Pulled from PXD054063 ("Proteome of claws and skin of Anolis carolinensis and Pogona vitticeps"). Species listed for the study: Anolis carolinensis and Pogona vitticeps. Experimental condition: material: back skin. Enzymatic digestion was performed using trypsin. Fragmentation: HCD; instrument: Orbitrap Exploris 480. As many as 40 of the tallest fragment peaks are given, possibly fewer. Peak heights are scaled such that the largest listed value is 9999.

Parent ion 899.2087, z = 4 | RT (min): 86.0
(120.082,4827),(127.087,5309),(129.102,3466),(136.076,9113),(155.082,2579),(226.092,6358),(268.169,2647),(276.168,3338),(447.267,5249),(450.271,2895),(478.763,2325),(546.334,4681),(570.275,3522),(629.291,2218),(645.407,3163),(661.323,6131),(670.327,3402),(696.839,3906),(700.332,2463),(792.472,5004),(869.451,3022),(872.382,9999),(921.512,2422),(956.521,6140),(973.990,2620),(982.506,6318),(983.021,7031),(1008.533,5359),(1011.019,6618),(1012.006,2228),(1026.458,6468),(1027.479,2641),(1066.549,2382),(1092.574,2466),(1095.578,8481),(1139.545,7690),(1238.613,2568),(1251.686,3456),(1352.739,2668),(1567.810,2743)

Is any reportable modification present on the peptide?
Yes: carbamylation on K34.

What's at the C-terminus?
R, that is, arginine.

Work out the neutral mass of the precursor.
Using (m/z − 1.00728) × 4, the mass is 3592.806 Da.

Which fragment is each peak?
| m/z | ion |
|---|---|
| 872.38 | b9 |
| 136.08 | Imm-Y |
| 1095.58 | y9 |
| 1139.55 | b12 |
| 1011.02 | y20++ |
| 1026.46 | b11 |
| 982.51 | y19++ |
| 1008.53 | y8 |
| 127.09 | int(PG-CO) |
| 447.27 | y3 |
| 792.47 | y6 |
| 120.08 | Imm-F |
| 546.33 | y4 |
| 129.10 | a2 |
| 1251.69 | y11 |
| 276.17 | y2 |
| 645.41 | y5 |
| 1567.81 | y15 |
| 1352.74 | y12 |
| 268.17 | int(PGL) |
| 973.99 | y19-NH3++ |
| 155.08 | int(PG) |
| 1238.61 | b13 |
| 700.33 | b7 |
| 921.51 | y7 |
| 629.29 | b6 |

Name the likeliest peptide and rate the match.
* VGEQSQAGDPGLVTAYGPGLEGGTTGVSSEFVVK(carb)TR (probable, 90%)

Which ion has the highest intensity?
m/z 872.382 is labelled b9, which refers to the first 9 residues (VGEQSQAGD), charge 1+.